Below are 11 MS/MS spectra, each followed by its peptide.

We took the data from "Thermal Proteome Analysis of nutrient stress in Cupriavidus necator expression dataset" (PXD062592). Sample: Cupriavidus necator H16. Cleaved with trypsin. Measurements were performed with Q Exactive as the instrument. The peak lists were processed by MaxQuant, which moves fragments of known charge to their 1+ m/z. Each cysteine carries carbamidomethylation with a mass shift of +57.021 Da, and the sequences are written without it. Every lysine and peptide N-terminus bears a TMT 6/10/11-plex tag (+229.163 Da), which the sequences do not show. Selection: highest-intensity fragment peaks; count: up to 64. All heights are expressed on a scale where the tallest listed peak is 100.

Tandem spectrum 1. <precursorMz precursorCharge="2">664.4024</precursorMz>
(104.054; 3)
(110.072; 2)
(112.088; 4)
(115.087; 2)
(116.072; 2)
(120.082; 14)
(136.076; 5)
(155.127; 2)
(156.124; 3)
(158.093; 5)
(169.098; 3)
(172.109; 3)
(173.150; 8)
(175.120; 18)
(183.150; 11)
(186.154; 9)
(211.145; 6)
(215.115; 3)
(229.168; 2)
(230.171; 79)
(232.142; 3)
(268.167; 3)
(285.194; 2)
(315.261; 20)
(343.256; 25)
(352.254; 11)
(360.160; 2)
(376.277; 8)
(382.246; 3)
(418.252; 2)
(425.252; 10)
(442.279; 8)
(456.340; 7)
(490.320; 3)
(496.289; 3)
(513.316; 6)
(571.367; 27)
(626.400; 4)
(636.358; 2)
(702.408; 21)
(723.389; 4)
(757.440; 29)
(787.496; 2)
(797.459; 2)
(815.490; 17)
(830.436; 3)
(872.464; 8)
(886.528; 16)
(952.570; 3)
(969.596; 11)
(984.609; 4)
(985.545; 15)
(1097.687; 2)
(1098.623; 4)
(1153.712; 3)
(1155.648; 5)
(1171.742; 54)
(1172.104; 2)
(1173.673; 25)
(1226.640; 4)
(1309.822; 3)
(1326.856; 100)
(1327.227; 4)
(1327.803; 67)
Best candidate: IIDMIAPIGR
Confidence: 0.99
Close rivals: none
Modified residues: only the fixed ones
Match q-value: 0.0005
Protein match: Transcription termination factor Rho (rho, A0AAE5ZEC5)
Peak assignments:
m/z 104.05: immonium M
m/z 112.09: immonium R-NH3
m/z 158.09: y1-NH3
m/z 175.12: y1
m/z 215.12: y2-NH3
m/z 230.17: intact tag
m/z 232.14: y2
m/z 268.17: int PIG
m/z 315.26: a1
m/z 343.26: b1
m/z 360.16: int IDM
m/z 425.25: y4-NH3
m/z 442.28: y4
m/z 456.34: b2
m/z 496.29: y5-NH3
m/z 513.32: y5
m/z 571.37: b3
m/z 626.40: y6
m/z 702.41: b4
m/z 757.44: y7
m/z 787.50: a5
m/z 815.49: b5
m/z 872.46: y8
m/z 886.53: b6
m/z 985.55: y9
m/z 1327.80: parent

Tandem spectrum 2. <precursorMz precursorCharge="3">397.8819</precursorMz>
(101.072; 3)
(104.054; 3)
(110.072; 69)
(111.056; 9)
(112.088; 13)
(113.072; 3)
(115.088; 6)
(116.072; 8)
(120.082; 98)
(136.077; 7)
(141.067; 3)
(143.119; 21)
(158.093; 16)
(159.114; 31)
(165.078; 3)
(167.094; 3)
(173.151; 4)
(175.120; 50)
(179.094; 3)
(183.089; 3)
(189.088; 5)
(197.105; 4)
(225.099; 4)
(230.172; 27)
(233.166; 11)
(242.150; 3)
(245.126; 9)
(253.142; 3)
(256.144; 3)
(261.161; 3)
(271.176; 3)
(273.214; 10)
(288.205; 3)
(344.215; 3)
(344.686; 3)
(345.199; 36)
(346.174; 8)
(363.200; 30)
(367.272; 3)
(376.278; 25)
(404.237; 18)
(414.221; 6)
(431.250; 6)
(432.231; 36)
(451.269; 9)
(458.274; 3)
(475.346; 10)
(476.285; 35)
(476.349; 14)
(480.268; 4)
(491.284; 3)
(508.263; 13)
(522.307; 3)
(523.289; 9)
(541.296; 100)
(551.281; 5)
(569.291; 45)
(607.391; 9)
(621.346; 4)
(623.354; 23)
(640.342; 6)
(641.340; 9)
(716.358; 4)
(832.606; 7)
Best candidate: DSHFITSR
Confidence: 0.99
Close rivals: none
Modified residues: only the fixed ones
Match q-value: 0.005
Protein match: Hydrogenase (PHG065, Q7WXQ3)
Peak assignments:
m/z 110.07: immonium H
m/z 112.09: immonium R-NH3
m/z 120.08: immonium F
m/z 158.09: y1-NH3
m/z 175.12: y1
m/z 189.09: int TS
m/z 197.11: int SH-CO
m/z 225.10: int SH
m/z 230.17: intact tag
m/z 233.17: int FI-CO
m/z 245.13: y2-NH3
m/z 261.16: int FI
m/z 345.20: b1
m/z 346.17: y3-NH3
m/z 363.20: y3
m/z 404.24: a2
m/z 414.22: b2-H2O
m/z 432.23: b2
m/z 458.27: y4-H2O
m/z 476.29: y4
m/z 541.30: a3
m/z 551.28: b3-H2O
m/z 569.29: b3
m/z 623.35: y5
m/z 716.36: b4

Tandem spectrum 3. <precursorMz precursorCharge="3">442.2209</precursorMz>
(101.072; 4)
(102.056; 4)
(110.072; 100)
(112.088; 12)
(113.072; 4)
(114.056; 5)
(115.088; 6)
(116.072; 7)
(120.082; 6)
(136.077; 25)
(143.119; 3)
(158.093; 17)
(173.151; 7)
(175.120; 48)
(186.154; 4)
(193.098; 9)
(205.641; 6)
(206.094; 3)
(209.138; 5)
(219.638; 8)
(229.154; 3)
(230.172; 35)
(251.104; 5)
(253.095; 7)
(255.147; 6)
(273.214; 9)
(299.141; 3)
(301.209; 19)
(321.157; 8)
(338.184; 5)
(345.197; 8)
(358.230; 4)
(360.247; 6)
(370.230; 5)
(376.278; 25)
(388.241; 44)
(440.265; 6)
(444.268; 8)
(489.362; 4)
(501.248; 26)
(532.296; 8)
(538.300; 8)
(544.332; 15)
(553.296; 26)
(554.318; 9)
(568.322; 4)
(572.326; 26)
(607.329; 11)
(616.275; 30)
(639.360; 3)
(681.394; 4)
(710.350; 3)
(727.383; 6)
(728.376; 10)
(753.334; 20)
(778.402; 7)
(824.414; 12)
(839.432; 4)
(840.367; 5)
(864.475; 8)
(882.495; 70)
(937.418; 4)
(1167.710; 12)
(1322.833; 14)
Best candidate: ASPSHDYYR
Confidence: 0.99
Close rivals: none
Modified residues: only the fixed ones
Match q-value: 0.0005
Protein match: Enoyl-CoA hydratase domain-containing protein 3, mitochondrial (H16_A0810, Q0KDG4)
Peak assignments:
m/z 110.07: immonium H
m/z 112.09: immonium R-NH3
m/z 136.08: immonium Y
m/z 158.09: y1-NH3
m/z 175.12: y1
m/z 230.17: intact tag
m/z 253.10: int HD
m/z 273.21: a1
m/z 301.21: b1
m/z 321.16: y2-NH3
m/z 338.18: y2
m/z 360.25: a2
m/z 370.23: b2-H2O
m/z 388.24: b2
m/z 501.25: y3
m/z 544.33: a4
m/z 554.32: b4-H2O
m/z 572.33: b4
m/z 616.28: y4
m/z 753.33: y5
m/z 824.41: b6
m/z 840.37: y6
m/z 937.42: y7

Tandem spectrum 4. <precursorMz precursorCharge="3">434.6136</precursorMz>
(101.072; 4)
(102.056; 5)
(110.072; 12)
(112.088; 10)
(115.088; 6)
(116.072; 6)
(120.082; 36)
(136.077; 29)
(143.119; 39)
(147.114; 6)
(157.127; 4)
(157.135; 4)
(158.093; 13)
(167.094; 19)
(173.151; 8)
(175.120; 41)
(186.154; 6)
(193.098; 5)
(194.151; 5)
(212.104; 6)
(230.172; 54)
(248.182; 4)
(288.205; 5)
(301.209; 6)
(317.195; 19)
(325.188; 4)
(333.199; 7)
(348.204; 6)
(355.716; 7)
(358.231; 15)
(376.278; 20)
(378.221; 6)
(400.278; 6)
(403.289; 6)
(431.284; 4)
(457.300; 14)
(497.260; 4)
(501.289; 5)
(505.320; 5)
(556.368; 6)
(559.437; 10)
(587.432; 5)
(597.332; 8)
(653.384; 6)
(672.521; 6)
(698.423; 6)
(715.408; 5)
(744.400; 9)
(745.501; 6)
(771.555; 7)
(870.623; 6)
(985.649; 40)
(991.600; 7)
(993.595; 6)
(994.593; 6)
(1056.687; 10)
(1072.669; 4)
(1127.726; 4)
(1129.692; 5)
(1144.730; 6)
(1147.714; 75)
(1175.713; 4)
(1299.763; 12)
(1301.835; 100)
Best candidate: KLAVDAAR
Confidence: 0.95
Close rivals: none
Modified residues: only the fixed ones
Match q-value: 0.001
Protein match: Alpha/beta fold hydrolase (H16_A2092, Q0K9Y0)
Peak assignments:
m/z 112.09: immonium R-NH3
m/z 158.09: y1-NH3
m/z 175.12: y1
m/z 230.17: intact tag
m/z 317.20: y3
m/z 559.44: a1
m/z 587.43: b1
m/z 672.52: a2
m/z 715.41: y7
m/z 771.56: b3
m/z 870.62: b4
m/z 985.65: b5
m/z 1056.69: b6
m/z 1127.73: b7
m/z 1301.84: parent

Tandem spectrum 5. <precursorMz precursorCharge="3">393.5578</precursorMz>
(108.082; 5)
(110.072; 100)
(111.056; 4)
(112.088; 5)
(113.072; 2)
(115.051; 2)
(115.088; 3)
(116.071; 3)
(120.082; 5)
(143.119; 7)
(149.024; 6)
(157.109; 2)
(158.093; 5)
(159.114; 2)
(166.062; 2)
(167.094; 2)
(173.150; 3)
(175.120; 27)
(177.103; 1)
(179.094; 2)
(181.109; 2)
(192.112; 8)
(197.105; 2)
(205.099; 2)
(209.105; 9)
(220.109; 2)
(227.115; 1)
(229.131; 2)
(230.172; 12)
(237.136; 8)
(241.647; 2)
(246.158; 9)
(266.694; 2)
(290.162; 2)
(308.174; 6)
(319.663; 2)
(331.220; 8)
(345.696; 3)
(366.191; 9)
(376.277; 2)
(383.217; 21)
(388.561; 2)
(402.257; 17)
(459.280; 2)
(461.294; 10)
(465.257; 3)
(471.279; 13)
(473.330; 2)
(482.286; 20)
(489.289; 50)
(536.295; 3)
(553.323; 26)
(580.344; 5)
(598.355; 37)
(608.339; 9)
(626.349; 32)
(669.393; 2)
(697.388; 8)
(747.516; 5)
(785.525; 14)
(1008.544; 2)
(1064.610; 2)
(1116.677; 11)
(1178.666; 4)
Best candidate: TASHAVHAR
Confidence: 0.99
Close rivals: none
Modified residues: only the fixed ones
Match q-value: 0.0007
Peak assignments:
m/z 110.07: immonium H
m/z 112.09: immonium R-NH3
m/z 157.11: y1-H2O
m/z 158.09: y1-NH3
m/z 175.12: y1
m/z 181.11: int HA-CO
m/z 192.11: y3^2
m/z 209.11: int HA
m/z 229.13: y2-NH3
m/z 230.17: intact tag
m/z 237.14: int VH
m/z 241.65: y4^2
m/z 246.16: y2
m/z 308.17: int HAV
m/z 331.22: b1
m/z 345.70: y6^2
m/z 366.19: y3-NH3
m/z 383.22: y3
m/z 402.26: b2
m/z 461.29: a3
m/z 465.26: y4-NH3
m/z 471.28: b3-H2O
m/z 482.29: y4
m/z 489.29: b3
m/z 536.30: y5-NH3
m/z 553.32: y5
m/z 598.36: a4
m/z 608.34: b4-H2O
m/z 626.35: b4
m/z 669.39: a5
m/z 697.39: b5
m/z 1178.67: parent

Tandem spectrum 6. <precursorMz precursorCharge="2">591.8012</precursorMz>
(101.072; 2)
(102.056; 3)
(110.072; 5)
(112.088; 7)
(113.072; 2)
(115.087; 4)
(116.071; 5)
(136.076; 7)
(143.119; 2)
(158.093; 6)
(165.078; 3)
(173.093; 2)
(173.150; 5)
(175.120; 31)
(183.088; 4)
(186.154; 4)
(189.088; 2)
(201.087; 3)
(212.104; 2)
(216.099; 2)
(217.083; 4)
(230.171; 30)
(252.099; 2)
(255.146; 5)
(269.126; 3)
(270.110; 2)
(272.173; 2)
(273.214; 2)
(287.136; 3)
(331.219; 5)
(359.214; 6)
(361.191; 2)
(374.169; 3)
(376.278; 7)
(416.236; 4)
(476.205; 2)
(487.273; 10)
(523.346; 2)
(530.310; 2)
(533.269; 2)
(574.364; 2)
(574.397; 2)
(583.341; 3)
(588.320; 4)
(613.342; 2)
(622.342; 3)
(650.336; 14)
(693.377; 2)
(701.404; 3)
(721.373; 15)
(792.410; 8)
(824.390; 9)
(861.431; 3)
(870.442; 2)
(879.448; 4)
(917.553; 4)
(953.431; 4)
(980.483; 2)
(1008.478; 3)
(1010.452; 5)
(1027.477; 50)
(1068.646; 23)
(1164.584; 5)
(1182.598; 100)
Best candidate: EGAYAASER
Confidence: 0.99
Close rivals: none
Modified residues: only the fixed ones
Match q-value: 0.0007
Protein match: Catalase (katE1, Q0K737)
Peak assignments:
m/z 102.06: immonium E
m/z 112.09: immonium R-NH3
m/z 136.08: immonium Y
m/z 158.09: y1-NH3
m/z 175.12: y1
m/z 230.17: intact tag
m/z 287.14: y2-NH3
m/z 331.22: a1
m/z 359.21: b1
m/z 374.17: y3-NH3
m/z 416.24: b2
m/z 487.27: b3
m/z 533.27: y5
m/z 622.34: a4
m/z 650.34: b4
m/z 693.38: a5
m/z 721.37: b5
m/z 792.41: b6
m/z 824.39: y8
m/z 861.43: b7-H2O
m/z 879.45: b7
m/z 1008.48: b8
m/z 1182.60: parent

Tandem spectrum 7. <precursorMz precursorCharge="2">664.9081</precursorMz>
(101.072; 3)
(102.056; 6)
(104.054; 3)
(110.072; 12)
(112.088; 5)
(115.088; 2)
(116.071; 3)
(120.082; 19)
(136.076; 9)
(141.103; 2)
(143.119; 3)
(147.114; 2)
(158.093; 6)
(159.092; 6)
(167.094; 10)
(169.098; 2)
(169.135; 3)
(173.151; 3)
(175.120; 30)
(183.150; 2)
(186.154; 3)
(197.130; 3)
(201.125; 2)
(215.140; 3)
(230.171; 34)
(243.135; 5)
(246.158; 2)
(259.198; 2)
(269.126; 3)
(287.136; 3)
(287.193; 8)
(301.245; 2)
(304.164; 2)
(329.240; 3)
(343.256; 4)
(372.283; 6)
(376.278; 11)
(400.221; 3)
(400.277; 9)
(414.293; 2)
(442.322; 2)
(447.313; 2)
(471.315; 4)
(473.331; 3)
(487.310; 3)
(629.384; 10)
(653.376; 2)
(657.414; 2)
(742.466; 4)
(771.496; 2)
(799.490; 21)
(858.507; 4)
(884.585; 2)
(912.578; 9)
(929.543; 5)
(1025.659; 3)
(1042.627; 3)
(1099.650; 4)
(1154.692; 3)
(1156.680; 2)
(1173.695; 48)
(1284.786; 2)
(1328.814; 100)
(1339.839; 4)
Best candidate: GLAGTLGLLER
Confidence: 0.99
Close rivals: none
Modified residues: only the fixed ones
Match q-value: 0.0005
Protein match: Cysteine--tRNA ligase (cysS, Q0KCA9)
Peak assignments:
m/z 102.06: immonium E
m/z 112.09: immonium R-NH3
m/z 158.09: y1-NH3
m/z 175.12: y1
m/z 230.17: intact tag
m/z 259.20: a1
m/z 287.14: y2-NH3
m/z 287.19: b1
m/z 304.16: y2
m/z 372.28: a2
m/z 400.22: y3-NH3
m/z 400.28: b2
m/z 471.32: b3
m/z 629.38: b5
m/z 742.47: b6
m/z 771.50: a7
m/z 799.49: b7
m/z 858.51: y8
m/z 884.59: a8
m/z 912.58: b8
m/z 929.54: y9
m/z 1025.66: b9
m/z 1042.63: y10
m/z 1154.69: b10
m/z 1328.81: parent

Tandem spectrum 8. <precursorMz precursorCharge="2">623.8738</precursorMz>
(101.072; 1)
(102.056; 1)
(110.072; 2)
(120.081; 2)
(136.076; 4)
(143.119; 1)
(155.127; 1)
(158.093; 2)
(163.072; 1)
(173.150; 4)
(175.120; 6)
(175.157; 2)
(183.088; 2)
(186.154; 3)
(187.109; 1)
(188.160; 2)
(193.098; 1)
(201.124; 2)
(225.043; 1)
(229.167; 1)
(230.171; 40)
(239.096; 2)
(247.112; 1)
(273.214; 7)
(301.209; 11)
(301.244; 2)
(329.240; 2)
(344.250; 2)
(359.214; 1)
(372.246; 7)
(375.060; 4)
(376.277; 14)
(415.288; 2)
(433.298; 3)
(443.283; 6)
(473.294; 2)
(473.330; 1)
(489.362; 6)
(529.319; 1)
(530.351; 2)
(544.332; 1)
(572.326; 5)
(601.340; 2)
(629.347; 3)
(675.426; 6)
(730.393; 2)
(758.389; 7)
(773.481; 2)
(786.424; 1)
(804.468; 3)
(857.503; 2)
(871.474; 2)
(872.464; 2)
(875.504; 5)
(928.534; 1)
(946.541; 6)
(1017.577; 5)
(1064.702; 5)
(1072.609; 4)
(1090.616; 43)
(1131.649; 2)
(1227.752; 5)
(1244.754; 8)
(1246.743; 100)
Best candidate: AAAEGELK
Confidence: 0.99
Close rivals: none
Modified residues: only the fixed ones
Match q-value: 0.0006
Peak assignments:
m/z 102.06: immonium E
m/z 230.17: intact tag
m/z 273.21: a1
m/z 301.21: b1
m/z 344.25: a2
m/z 372.25: b2
m/z 376.28: y1
m/z 415.29: a3
m/z 443.28: b3
m/z 489.36: y2
m/z 544.33: a4
m/z 572.33: b4
m/z 629.35: b5
m/z 675.43: y4
m/z 730.39: a6
m/z 758.39: b6
m/z 804.47: y5
m/z 857.50: y6-H2O
m/z 871.47: b7
m/z 875.50: y6
m/z 928.53: y7-H2O
m/z 946.54: y7
m/z 1246.74: parent

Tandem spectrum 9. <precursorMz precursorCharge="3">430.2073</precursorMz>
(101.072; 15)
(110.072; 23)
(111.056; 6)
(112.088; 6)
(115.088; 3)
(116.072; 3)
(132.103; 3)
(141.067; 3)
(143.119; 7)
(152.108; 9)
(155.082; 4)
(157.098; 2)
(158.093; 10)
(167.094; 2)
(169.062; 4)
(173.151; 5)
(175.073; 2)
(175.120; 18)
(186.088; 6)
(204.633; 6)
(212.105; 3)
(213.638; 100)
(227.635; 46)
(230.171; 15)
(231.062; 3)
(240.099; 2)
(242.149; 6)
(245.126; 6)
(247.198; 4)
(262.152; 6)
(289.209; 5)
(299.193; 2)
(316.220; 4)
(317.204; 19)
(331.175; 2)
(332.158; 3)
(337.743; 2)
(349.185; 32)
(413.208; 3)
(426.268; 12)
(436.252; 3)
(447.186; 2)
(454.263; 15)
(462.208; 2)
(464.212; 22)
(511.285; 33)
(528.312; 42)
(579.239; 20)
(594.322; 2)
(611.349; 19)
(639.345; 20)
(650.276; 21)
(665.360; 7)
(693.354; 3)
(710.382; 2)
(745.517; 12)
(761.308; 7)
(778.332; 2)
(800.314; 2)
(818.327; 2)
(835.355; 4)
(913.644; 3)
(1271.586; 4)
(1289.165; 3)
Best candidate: SHGQADDSSR
Confidence: 0.99
Close rivals: none
Modified residues: only the fixed ones
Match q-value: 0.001
Protein match: Translation initiation factor IF-2 (infB, Q0K9B9)
Peak assignments:
m/z 101.07: immonium Q
m/z 110.07: immonium H
m/z 112.09: immonium R-NH3
m/z 158.09: y1-NH3
m/z 175.07: int SS
m/z 175.12: y1
m/z 186.09: int GQ
m/z 227.64: b2^2
m/z 230.17: intact tag
m/z 231.06: int DD
m/z 245.13: y2-NH3
m/z 262.15: y2
m/z 289.21: a1
m/z 317.20: b1
m/z 331.18: y3-H2O
m/z 332.16: y3-NH3
m/z 349.19: y3
m/z 413.21: b6^2
m/z 426.27: a2
m/z 436.25: b2-H2O
m/z 447.19: y4-NH3
m/z 454.26: b2
m/z 462.21: b7-NH3^2
m/z 464.21: y4
m/z 511.29: b3
m/z 579.24: y5
m/z 611.35: a4
m/z 639.35: b4
m/z 650.28: y6
m/z 693.35: b5-NH3
m/z 710.38: b5
m/z 761.31: y7-NH3
m/z 778.33: y7
m/z 818.33: y8-NH3
m/z 835.36: y8

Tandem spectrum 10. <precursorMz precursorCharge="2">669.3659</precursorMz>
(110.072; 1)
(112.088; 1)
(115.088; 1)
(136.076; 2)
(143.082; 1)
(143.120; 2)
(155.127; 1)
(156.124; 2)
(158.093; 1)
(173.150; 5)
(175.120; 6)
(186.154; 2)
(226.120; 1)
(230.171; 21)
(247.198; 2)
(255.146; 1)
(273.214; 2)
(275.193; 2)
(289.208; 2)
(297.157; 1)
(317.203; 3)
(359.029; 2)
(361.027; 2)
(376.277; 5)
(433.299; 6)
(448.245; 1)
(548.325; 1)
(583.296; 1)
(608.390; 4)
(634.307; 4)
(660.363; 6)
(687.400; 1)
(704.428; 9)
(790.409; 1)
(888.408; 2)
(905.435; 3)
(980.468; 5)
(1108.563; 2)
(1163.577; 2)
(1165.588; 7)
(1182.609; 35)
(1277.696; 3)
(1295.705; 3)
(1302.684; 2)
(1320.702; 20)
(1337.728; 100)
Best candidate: SMADRDGK
Confidence: 0.99
Close rivals: none
Modified residues: only the fixed ones
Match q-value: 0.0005
Protein match: Branched-chain-amino-acid aminotransferase (ilvE, Q0KE61)
Peak assignments:
m/z 112.09: immonium R-NH3
m/z 230.17: intact tag
m/z 289.21: a1
m/z 317.20: b1
m/z 376.28: y1
m/z 433.30: y2
m/z 448.25: b2
m/z 548.33: y3
m/z 634.31: b4
m/z 660.36: parent-H2O^2
m/z 687.40: y4-NH3
m/z 704.43: y4
m/z 790.41: b5
m/z 888.41: b6-NH3
m/z 905.44: b6
m/z 1337.73: parent

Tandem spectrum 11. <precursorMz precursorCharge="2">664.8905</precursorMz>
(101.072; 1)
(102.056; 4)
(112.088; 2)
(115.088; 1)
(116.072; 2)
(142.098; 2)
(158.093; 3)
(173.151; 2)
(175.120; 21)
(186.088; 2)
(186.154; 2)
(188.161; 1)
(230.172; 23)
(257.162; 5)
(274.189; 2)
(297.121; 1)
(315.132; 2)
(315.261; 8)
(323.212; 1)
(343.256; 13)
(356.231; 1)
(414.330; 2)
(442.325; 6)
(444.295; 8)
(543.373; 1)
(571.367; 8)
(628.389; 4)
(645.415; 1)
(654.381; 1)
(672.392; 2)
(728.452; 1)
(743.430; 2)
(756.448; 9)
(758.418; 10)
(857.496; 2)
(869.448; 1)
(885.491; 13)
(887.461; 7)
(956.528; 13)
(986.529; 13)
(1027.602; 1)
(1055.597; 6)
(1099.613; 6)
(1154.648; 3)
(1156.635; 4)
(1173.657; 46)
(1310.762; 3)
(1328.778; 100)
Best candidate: LVEGQEAVVR
Confidence: 0.99
Close rivals: none
Modified residues: only the fixed ones
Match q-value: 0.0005
Protein match: DNA starvation/stationary phase protection protein (H16_A3108, Q0K738)
Peak assignments:
m/z 101.07: immonium Q
m/z 102.06: immonium E
m/z 112.09: immonium R-NH3
m/z 158.09: y1-NH3
m/z 175.12: y1
m/z 186.09: int GQ
m/z 230.17: intact tag
m/z 257.16: y2-NH3
m/z 274.19: y2
m/z 297.12: int EGQ-H2O
m/z 315.13: int EGQ
m/z 315.26: a1
m/z 343.26: b1
m/z 356.23: y3-NH3
m/z 414.33: a2
m/z 442.33: b2
m/z 444.30: y4
m/z 543.37: a3
m/z 571.37: b3
m/z 628.39: b4
m/z 728.45: a5
m/z 756.45: b5
m/z 758.42: y7
m/z 857.50: a6
m/z 869.45: y8-H2O
m/z 885.49: b6
m/z 887.46: y8
m/z 956.53: b7
m/z 986.53: y9
m/z 1027.60: a8
m/z 1055.60: b8
m/z 1328.78: parent